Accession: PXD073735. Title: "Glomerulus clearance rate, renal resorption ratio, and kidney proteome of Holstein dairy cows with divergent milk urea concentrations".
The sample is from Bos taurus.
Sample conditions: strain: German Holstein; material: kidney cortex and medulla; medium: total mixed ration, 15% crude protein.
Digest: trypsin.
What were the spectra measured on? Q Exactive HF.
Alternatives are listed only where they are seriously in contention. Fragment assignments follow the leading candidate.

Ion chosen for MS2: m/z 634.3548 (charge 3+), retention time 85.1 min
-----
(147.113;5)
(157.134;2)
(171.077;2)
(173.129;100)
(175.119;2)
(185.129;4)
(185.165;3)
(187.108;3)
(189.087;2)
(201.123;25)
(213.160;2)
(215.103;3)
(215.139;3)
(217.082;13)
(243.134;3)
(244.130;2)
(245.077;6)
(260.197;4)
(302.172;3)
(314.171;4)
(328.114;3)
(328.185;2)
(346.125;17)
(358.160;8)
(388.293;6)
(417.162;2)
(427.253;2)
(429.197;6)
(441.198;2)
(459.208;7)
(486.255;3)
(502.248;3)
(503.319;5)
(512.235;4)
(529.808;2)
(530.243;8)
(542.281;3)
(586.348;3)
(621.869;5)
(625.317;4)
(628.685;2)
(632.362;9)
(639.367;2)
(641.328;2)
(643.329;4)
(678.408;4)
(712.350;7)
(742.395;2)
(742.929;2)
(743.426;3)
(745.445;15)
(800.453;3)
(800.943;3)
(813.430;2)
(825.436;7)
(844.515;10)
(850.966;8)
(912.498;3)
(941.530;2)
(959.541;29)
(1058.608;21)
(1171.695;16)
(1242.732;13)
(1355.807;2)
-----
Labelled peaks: y(1) +K (147.11); y(2) +L (260.20); y(3) +K (388.29); y(4) +D (503.32); y(5) +E (632.36); y(6) +L (745.45); y(7) +V (844.52); y(8) +D (959.54); y(9) +V (1058.61); y(9) 2+ (529.81); y(10) +L (1171.70); y(10) 2+ (586.35); y(11) +A (1242.73); y(11) 2+ (621.87); y(12) +L (1355.81); y(12) 2+ (678.41); y(13) 2+ +E (742.93); y(14) 2+ +D (800.45); y(15) 2+ +T (850.97); b(2) +SL (201.12); b(3) +T (302.17); y(8)-H2O (941.53); b(7)-H2O (712.35); b(8)-H2O (825.44); a(2) (173.13); p-NH3 3+ (628.69); internal-LA-CO (157.13); internal-LA (185.13); internal-LV-CO (185.17); internal-VD-CO (187.11); internal-TD-CO (189.09); internal-LV (213.16); internal-VD (215.10); internal-LT (215.14); internal-TD (217.08); internal-EL (243.13); internal-DK (244.13); internal-DE (245.08); internal-ELA (314.17); internal-TDE-H2O (328.11); internal-LVD (328.19); internal-TDE (346.13); internal-DEL (358.16); internal-ELAL (427.25); internal-DELA (429.20); internal-LTDE (459.21); internal-LEDK (486.26); y(13) 2+ isotope (743.43)
Potential peptides: {"SLTDELALVDVLEDKLK": 0.99}
Calculated mass: 1900.0405 Da | Precursor error: +1.1 ppm | Share of listed intensity explained: 90% | Bond coverage: 15 of 16 | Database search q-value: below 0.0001 | Neutral mass: 1900.043 Da | Order taken from the database: S1-L2